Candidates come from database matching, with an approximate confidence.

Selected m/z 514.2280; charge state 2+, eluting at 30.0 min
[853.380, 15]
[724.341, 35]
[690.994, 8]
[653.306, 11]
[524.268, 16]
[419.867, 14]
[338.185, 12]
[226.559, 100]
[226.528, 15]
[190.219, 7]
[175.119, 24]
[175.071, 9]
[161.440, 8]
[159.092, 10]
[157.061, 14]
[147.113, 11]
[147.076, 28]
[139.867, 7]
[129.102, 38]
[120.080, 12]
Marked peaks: 175.119 [y1]; 338.185 [y2]; 524.268 [y3]; 653.306 [y4]; 724.341 [y5]; 853.380 [y6]; 175.071 [b2]; 157.061 [b2-H2O]; 147.076 [a2]; 159.092 [imm. W]
Candidates, best first:
  SSEAEWYR - near certain, 99%
PTMs: none | Calculated monoisotopic mass: 1026.4407 Da | Precursor mass error: +0.8 ppm | Bonds covered: 6 of 7 | Neutral mass: 1026.441 Da

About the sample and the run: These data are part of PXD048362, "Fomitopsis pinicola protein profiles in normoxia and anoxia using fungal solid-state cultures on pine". Sample: Fomitopsis pinicola. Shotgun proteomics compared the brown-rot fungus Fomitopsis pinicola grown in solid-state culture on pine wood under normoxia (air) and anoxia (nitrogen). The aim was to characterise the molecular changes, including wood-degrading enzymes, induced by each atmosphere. The sample was digested using trypsin. For these measurements the instrument was Orbitrap Exploris 480.